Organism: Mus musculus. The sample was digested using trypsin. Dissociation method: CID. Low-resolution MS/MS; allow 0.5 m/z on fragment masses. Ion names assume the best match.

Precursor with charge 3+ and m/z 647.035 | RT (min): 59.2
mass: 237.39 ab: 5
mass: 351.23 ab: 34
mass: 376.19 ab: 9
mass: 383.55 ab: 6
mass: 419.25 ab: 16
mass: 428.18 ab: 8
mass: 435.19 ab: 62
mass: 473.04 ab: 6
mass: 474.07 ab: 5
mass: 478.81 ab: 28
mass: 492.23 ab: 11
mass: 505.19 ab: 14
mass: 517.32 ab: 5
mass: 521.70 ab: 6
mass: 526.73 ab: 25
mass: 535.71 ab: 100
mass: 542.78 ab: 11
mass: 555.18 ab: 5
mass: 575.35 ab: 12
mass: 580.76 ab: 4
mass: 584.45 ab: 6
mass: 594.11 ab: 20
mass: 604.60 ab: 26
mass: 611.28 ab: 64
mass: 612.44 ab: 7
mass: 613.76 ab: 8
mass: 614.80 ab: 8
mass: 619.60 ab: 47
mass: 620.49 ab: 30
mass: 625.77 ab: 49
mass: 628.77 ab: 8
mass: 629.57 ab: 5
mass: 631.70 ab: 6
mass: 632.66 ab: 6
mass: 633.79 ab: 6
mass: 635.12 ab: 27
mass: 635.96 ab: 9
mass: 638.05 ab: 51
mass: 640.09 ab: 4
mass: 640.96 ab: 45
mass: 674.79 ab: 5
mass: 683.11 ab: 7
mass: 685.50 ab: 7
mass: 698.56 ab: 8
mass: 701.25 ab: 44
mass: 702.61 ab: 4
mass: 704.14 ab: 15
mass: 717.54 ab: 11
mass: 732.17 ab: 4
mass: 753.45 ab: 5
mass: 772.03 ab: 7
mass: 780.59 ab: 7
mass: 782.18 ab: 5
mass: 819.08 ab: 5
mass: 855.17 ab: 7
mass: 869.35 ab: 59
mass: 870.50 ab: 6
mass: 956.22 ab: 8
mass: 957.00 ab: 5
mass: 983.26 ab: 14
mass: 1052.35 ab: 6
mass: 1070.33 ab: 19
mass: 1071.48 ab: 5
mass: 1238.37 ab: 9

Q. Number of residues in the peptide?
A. Number of residues: 14.

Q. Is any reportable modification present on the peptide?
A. Yes. Modification(s): a TMT 6/10/11-plex tag on the N-terminus and a TMT 6/10/11-plex tag on K14.

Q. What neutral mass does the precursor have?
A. 1938.083 Da, obtained as 3 × (m/z − 1.00728).

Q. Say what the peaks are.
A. 376.19 (y1) | 505.19 (y2) | 701.25 (y4) | 351.23 (y4(2+)) | 869.35 (y6) | 435.19 (y6(2+)) | 956.22 (y7) | 478.81 (y7(2+)) | 542.78 (y8(2+)) | 628.77 (y10(2+)) | 555.18 (b3) | 855.17 (b6) | 983.26 (b7) | 492.23 (b7(2+)) | 1070.33 (b8) | 535.71 (b8(2+)) | 584.45 (b9(2+)) | 1238.37 (b10) | 619.60 (b10(2+)) | 717.54 (b12(2+)) | 1052.35 (b8-18) | 526.73 (b8-18(2+)) | 575.35 (b9-18(2+)) | 640.96 (p-18(3+)) | 870.50 (y6 iso1) | 1071.48 (b8 iso1)

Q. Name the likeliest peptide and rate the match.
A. [TMT6plex]-EPVQTAQSPAPVEK[TMT6plex]
Chance of being right: 0.99

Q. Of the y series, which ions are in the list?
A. y1, y2, y4, y6, y7, y8 and y10.

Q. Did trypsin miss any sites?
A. Missed sites: 0.

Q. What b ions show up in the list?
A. b3, b6, b7, b8, b9, b10 and b12.

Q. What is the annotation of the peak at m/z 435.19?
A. m/z 435.19 corresponds to y6(2+), i.e. the last 6 residues (PAPVEK), charge 2+.